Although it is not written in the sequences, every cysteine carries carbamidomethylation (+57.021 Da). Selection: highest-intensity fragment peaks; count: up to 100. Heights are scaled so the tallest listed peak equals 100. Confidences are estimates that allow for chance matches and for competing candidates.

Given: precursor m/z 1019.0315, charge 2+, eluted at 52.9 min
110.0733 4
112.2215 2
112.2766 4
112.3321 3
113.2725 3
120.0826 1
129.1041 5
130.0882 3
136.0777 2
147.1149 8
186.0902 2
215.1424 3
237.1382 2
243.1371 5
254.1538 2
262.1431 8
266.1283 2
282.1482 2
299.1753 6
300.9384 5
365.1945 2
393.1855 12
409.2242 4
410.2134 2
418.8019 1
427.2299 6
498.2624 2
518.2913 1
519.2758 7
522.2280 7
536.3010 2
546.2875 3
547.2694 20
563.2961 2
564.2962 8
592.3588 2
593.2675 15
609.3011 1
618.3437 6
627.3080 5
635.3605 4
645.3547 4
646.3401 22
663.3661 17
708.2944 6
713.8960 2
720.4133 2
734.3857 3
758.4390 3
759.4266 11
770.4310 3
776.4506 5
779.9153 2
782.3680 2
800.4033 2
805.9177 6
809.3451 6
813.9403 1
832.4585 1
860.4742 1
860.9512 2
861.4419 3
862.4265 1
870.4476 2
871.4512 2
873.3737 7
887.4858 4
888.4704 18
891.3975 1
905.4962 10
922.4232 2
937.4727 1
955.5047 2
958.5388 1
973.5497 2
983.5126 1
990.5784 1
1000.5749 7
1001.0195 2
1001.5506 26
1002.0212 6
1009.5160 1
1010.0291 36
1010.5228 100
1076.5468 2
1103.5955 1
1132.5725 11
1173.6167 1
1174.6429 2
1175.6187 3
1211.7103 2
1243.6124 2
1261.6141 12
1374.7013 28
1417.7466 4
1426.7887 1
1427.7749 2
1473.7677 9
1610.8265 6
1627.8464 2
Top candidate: QGIQHVIEIPLTDAEMDK, probability 0.99
Elemental formula: C88H145N23O30S; Calculated mass: 2036.0248 Da; Mass error: +11.6 ppm; Intensity explained: 81%; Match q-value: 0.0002; Neutral mass: 2036.048 Da
Fragment ions:
1010.5228	precursor-NH3^2+
1010.0291	precursor-H2O^2+
1374.7013	y12
1001.5506	b9-NH3
646.3401	b6-NH3
547.2694	b5-NH3
888.4704	b16^2+
663.3661	b6
593.2675	y5
1261.6141	y11
393.1855	y3
759.4266	b7-NH3
1132.5725	y10
905.4962	b8
1473.7677	y13
147.1149	y1
564.2962	b5
262.1431	y2
522.2280	y4
1000.5749	b9-H2O
1610.8265	y14
809.3451	y7
805.9177	y14^2+
708.2944	y6
299.1753	b3
776.4506	b7
627.3080	internal PLTDAE
243.1371	internal IE
129.1041	y1-H2O
645.3547	b6-H2O
887.4858	b8-H2O
409.2242	b4-H2O
110.0733	Imm-H
130.0882	y1-NH3
861.4419	y15-NH3^2+
546.2875	b5-H2O
215.1424	internal LT
758.4390	b7-H2O
282.1482	b3-NH3
237.1382	internal HV
922.4232	y8
860.9512	y15-H2O^2+
186.0902	b2
266.1283	internal QH
1627.8464	b15-NH3
1243.6124	y11-H2O
1427.7749	b13-NH3
410.2134	b4-NH3
498.2624	internal PLTDA
713.8960	b13-H2O^2+
536.3010	a5
1426.7887	b13-H2O
937.4727	b17-NH3^2+
813.9403	b15-H2O^2+

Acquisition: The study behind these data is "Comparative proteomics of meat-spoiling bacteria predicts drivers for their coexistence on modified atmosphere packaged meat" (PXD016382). Conditions of this sample: material: bacterial cells; medium: meat simulation medium; time: exponential growth phase. Protein cleavage by trypsin. Spectra were recorded on Q Exactive HF-X using HCD fragmentation.